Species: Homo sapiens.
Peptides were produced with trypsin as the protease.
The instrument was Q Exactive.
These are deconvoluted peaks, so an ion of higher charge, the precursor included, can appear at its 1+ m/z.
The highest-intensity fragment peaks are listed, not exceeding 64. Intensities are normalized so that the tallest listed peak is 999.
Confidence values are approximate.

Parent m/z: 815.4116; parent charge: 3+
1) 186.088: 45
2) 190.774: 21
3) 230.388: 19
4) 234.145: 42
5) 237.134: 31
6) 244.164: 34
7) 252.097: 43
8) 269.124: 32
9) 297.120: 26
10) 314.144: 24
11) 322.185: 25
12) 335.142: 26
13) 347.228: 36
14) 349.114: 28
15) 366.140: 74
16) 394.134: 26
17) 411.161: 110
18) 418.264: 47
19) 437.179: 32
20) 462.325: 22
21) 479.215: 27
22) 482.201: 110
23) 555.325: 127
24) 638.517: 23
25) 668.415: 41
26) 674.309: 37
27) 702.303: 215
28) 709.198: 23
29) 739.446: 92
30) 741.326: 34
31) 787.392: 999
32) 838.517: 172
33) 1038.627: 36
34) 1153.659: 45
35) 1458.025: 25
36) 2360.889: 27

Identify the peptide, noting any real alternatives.
[Carbamidomethyl]-QQNAQGGFSSTQDTVVALHALSK (fairly high, 85%)

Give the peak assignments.
838.517 is y8, 555.325 is y5, 482.201 is b4-NH3, 411.161 is b3-NH3, 739.446 is y7, 418.264 is y4, 1153.659 is y11, 186.088 is b1, 234.145 is y2, 668.415 is y6, 347.228 is y3, 1038.627 is y10, 741.326 is b7, 297.120 is b2-NH3, 322.185 is internal-ALH, 314.144 is b2

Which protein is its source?
Alpha-2-macroglobulin (A2M, P01023), residues 1241 to 1263.

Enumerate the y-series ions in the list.
y2, y3, y4, y5, y6, y7, y8, y10 and y11.

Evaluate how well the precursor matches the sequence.
Error +1.6 ppm vs. calculated m/z 815.4103.